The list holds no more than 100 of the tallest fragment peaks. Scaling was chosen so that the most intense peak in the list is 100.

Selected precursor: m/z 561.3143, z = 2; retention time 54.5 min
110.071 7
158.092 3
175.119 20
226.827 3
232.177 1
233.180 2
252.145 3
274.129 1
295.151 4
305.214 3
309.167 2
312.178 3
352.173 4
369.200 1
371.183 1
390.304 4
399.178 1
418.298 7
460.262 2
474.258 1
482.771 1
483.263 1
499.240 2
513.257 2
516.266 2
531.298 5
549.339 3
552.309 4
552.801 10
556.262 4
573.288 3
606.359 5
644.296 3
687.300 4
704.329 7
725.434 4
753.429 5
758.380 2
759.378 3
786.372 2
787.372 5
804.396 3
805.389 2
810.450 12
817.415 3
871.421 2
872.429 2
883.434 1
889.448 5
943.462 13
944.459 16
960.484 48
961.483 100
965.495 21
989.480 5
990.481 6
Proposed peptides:
1. [TMTpro]-LMGFGHR [0.99]
Mods: a TMTpro tag on the N-terminus | Chemical formula: C44[13C]7H81N13[15N]2O11S | Precursor mass error: +0.4 ppm | Cleavages seen: 6 of 6 | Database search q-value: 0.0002 | Order not fixed by the main ion series: none
Assignments: 175.119: y1, 312.178: y2, 369.200: y3, 516.266: y4, 573.288: y5, 704.329: y6, 418.298: b1, 549.339: b2, 606.359: b3, 753.429: b4, 810.450: b5, 474.258: b6++, 158.092: y1-NH3, 295.151: y2-NH3, 352.173: y3-NH3, 499.240: y4-NH3, 556.262: y5-NH3, 687.300: y6-NH3, 390.304: a1, 725.434: a4, 552.309: parent-H2O++, 552.801: parent-NH3++, 399.178: internal GFGH, 110.071: immonium H, 305.214: whole tag

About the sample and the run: The digest was prepared with trypsin. Spectra from Orbitrap Fusion Lumos.